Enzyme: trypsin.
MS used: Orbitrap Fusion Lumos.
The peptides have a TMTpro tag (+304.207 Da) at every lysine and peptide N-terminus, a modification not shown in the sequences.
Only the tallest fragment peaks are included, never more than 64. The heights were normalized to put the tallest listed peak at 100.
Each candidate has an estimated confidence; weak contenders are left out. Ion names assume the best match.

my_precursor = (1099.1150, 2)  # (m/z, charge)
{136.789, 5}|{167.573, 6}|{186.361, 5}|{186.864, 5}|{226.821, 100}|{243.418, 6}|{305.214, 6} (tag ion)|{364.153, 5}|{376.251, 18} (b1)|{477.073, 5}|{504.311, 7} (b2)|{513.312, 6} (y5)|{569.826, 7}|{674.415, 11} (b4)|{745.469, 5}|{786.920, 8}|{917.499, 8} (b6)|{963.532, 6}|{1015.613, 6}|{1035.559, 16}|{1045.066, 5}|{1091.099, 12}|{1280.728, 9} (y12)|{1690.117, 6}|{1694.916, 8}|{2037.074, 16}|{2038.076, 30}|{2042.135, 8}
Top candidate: AQGIQDEQVLNALAAVPR, probable
Molecular formula: C89[13C]7H162N26[15N]2O30; Calculated monoisotopic mass: 2196.2187 Da; Intensity explained: 19%; Cleavages seen: 5 of 17; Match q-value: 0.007; Observed mass: 2196.215 Da; Order not fixed by the main ion series: G3-I4, Q5-D6, E7-L13, A14-R18